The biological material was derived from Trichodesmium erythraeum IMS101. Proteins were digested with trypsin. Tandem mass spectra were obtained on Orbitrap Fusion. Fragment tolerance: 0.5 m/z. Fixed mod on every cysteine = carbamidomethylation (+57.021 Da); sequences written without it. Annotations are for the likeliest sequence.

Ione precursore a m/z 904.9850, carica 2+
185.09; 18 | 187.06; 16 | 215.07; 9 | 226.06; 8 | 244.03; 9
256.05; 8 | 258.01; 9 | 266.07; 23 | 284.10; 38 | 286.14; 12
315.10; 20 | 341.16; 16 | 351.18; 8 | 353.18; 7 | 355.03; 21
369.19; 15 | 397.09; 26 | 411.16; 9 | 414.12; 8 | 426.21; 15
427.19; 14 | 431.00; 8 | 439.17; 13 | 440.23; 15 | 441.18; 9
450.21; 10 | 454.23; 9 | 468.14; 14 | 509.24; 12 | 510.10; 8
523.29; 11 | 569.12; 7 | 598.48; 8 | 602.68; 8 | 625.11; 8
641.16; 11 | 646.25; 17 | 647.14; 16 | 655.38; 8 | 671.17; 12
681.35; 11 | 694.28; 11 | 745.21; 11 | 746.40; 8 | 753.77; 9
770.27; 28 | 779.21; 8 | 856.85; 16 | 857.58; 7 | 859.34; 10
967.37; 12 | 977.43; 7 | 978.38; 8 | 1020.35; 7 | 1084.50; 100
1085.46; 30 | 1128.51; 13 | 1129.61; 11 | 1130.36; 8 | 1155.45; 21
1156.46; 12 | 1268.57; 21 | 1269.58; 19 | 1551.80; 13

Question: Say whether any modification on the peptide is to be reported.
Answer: The answer is no.

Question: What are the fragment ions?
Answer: 258.01 b2+, 315.10 y3+, 355.03 b3+, 414.12 a4+, 426.21 y4-H2O+, 523.29 b5-H2O+, 569.12 y11-H2O++, 646.25 y6+, 745.21 y7+, 1084.50 y10+, 1085.46 y10+ M+1, 1155.45 y11+, 1156.46 y11+ M+1, 1268.57 y12+, 1269.58 y12+ M+1, 1551.80 y15+

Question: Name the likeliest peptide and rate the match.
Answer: AWPSVLAPEIVAMEPAK
Estimated confidence: 0.98
Other contenders: none in contention

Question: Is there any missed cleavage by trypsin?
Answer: None.

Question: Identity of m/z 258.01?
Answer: Identity of m/z 258.01: b2+ - the first 2 residues (AW), charge 1+.

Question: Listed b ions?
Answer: b2 and b3.

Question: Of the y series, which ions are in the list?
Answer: y3, y6, y7, y10, y11, y12 and y15.